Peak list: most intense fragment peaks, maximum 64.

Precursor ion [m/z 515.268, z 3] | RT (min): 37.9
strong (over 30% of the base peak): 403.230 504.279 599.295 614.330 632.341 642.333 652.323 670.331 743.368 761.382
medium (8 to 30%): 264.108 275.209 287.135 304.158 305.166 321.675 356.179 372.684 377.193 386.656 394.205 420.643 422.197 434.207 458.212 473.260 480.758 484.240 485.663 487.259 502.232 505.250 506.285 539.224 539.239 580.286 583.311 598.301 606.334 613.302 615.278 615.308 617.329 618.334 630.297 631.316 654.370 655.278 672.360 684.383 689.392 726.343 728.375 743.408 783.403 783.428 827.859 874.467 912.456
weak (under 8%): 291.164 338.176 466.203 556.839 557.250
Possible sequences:
1) GHSIFGAIEQTVER (99%)
PTMs: none
Chemical formula: C67H106N20O22
Matched intensity: 59%
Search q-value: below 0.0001
Source protein: Fumarylacetoacetase superfamily protein (CCNA_02614, A0A0H3CB03)
Protein positions: 321-334
Residues whose order the peaks leave open: G1-G6, E13-R14
Explained peaks:
- 304.158: y2
- 403.230: y3
- 504.279: y4
- 632.341: y5
- 761.382: y6
- 874.467: y7
- 473.260: y8++
- 599.295: b6
- 670.331: b7
- 912.456: b9
- 287.135: y2-NH3
- 487.259: y4-NH3
- 614.330: y5-H2O
- 615.308: y5-NH3
- 743.368: y6-H2O
- 372.684: y6-NH3++
- 264.108: b3-H2O
- 377.193: b4-H2O
- 652.323: b7-H2O
- 642.333: a7

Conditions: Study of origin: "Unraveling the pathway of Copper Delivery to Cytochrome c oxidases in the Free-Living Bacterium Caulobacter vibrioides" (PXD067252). Sample from Caulobacter vibrioides NA1000. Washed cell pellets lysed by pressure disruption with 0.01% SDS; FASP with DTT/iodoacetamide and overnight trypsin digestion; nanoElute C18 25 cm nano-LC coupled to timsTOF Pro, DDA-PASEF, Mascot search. Digest: trypsin. Run on timsTOF Pro.